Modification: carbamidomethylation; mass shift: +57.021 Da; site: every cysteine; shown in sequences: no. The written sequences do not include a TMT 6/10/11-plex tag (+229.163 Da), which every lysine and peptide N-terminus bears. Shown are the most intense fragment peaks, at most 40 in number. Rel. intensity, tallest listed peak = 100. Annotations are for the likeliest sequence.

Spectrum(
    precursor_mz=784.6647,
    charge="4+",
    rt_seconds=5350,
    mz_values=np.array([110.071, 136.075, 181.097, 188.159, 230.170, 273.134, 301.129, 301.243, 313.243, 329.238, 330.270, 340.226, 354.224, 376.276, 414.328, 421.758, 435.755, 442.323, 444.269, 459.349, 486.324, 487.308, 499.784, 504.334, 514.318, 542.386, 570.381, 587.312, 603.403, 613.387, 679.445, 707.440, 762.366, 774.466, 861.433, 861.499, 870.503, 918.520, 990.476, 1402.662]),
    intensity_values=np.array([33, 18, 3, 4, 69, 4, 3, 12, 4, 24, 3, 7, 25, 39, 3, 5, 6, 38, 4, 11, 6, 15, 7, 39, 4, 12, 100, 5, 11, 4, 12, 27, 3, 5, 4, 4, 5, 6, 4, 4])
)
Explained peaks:
- imm(H), 110.071
- imm(Y), 136.075
- tag ion, 230.170
- internal HY-CO, 273.134
- internal HY, 301.129
- a1, 301.243
- b1, 329.238
- b4^2+, 354.224
- y1, 376.276
- a2, 414.328
- b5^2+, 435.755
- b2, 442.323
- y2-H2O, 486.324
- y2-NH3, 487.308
- b6^2+, 499.784
- y2, 504.334
- a3, 542.386
- b3, 570.381
- b10^3+, 587.312
- y3, 603.403
- a4, 679.445
- b4, 707.440
- internal ECDK, 762.366
- y5, 774.466
- y6, 861.499
- b5, 870.503
- y7, 918.520
- b9, 1402.662
Top candidate: VLQHYQECDKVEETGSGNVQK [99%]
Mods: only the fixed ones
Mass error: +0.7 ppm
Share of listed intensity explained: 90%
Backbone bonds with an ion: 14 of 20
Neutral mass: 3134.630 Da
Order taken from the database: E7-D9, V11-T14, G17-N18

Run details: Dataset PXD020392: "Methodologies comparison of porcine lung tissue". Biological source: Sus scrofa domesticus. The sample: material: lung tissue; tmt mix: control and hydrogen sulfide inhalation lung samples; fraction: fraction 4. The digesting enzyme was trypsin. Spectra were acquired by HCD fragmentation; the instrument was Orbitrap Fusion Lumos.